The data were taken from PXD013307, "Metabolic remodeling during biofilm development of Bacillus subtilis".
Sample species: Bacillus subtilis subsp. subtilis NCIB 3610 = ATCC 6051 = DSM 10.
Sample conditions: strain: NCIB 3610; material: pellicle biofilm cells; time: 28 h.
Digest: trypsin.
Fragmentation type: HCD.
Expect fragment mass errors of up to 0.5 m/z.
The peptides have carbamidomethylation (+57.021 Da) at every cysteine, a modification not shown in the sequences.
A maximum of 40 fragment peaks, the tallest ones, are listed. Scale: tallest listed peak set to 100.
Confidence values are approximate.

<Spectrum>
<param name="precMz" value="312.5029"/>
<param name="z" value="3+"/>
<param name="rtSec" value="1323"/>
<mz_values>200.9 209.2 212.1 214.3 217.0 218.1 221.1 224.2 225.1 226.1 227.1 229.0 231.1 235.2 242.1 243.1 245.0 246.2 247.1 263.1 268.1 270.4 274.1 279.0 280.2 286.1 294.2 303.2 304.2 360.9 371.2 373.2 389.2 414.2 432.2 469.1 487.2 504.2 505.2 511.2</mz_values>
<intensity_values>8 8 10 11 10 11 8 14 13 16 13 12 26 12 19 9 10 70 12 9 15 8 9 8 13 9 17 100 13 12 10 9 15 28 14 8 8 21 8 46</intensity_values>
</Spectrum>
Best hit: KLFDEGAR, 95%
Modifications: none
Molecular formula: C41H66N12O13
Matched intensity: 42%
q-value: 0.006
Protein's organism: Bacillus subtilis
Residues the ladder does not order: K1-L2, A7-R8
Fragment ions: 242.1 -> b2, 246.2 -> y2, 274.1 -> y5++, 286.1 -> y3-NH3, 303.2 -> y3, 371.2 -> b3-H2O, 389.2 -> b3, 432.2 -> y4, 487.2 -> b4-NH3, 504.2 -> b4, 505.2 -> b4 isotope